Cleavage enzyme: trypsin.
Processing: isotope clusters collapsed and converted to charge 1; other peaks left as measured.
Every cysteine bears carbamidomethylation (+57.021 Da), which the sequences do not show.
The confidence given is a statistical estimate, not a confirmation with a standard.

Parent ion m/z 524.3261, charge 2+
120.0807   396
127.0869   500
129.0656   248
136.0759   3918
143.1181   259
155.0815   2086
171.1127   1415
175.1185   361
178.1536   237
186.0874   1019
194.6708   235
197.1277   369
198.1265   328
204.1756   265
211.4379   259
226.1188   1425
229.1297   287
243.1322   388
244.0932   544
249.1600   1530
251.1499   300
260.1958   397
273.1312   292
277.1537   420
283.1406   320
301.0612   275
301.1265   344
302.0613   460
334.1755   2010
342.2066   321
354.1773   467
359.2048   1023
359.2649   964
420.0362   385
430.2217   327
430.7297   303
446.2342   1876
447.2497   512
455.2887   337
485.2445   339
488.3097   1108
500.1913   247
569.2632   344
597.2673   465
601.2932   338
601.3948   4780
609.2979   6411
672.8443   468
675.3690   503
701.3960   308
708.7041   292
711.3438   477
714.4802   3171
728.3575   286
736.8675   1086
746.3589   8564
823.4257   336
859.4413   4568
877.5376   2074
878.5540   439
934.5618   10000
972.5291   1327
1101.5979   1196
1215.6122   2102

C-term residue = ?
That is lysine (K).

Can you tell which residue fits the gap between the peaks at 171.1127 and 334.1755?
The spacing comes out at 163.0628. That corresponds to tyrosine (Y), residue mass 163.0633.

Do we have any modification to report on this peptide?
Nope.

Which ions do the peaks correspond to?
ion	m/z
y2 +LK	260.1958
y3 +V	359.2649
y4 +E	488.3097
y5 +I	601.3948
y6 +I	714.4802
y7 +Y	877.5376
y8 +G	934.5618
b2 +IG	171.1127
b3 +Y	334.1755
a2	143.1181
internal IIEV	455.2887
imm. Y	136.0759

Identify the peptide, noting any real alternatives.
IGYIIEVLK (firm, 99%)

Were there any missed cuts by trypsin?
Count: 0.

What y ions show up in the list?
y2, y3, y4, y5, y6, y7 and y8.

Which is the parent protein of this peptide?
Uncharacterized protein LOC113507617 (LOC113507617, A0A7E5X1D7, Trichoplusia ni), residues 55 to 63.

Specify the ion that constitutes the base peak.
m/z 934.5618, ion y8, the last 8 residues (GYIIEVLK), charge 1+.